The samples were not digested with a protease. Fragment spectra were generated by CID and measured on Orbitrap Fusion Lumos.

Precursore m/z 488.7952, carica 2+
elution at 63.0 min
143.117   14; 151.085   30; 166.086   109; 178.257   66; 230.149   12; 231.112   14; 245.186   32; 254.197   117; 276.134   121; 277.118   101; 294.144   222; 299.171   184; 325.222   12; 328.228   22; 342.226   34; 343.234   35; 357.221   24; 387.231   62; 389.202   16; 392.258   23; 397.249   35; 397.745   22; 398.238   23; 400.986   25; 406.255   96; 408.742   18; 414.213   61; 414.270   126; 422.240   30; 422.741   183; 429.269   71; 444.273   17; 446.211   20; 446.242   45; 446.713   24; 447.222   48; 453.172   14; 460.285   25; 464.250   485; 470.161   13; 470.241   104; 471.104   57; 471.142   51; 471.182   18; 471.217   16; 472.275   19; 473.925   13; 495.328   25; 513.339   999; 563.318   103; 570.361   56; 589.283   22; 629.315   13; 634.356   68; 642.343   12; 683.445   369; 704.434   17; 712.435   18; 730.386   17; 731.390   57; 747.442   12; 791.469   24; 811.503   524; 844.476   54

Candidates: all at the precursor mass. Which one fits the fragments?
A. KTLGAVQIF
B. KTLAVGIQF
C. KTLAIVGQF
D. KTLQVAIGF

Answer: B, KTLAVGIQF.

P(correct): 99%
Annotation: 513.339 b5; 811.503 b8; 464.250 y4; 683.445 b7; 294.144 y2; 299.171 internal GIQ; 414.270 b4; 276.134 y2-H2O; 166.086 y1; 563.318 y5; 277.118 y2-NH3; 406.255 b8(2+); 634.356 y6; 570.361 b6; 447.222 y4-NH3; 446.242 y4-H2O; 343.234 b3; 342.226 b7(2+); 495.328 b5-H2O; 398.238 internal VGIQ; 397.745 b8-NH3(2+); 747.442 y7; 230.149 b2; 325.222 b3-H2O